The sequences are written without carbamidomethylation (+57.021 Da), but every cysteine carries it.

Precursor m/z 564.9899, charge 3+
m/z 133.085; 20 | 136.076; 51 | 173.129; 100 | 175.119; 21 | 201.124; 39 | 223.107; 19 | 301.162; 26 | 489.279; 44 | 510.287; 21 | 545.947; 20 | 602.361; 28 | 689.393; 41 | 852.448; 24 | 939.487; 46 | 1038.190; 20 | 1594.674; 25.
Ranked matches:
1. SIVDLLISYSLVQSR (0.99)
Modified residues: none
Theoretical neutral mass: 1691.9458 Da
Precursor error: +1.2 ppm
Share of listed intensity explained: 76%
Bonds covered: 7 of 14
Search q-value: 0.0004
Protein's organism: Aspergillus brasiliensis
Measured neutral mass: 1691.948 Da
Assigned peaks:
ion	m/z
y1 +R	175.12
y4 +VQS	489.28
y5 +L	602.36
y6 +S	689.39
y7 +Y	852.45
y8 +S	939.49
b2 +SI	201.12
b5-18	510.29
a2	173.13
Imm-Y	136.08

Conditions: Organism: Aspergillus brasiliensis CBS 101740. Sample conditions: strain: CBS 101740; material: conidia; treatment: untreated control; dose: 0 J/cm2. Proteins were digested with trypsin. Instrument used: Q Exactive HF.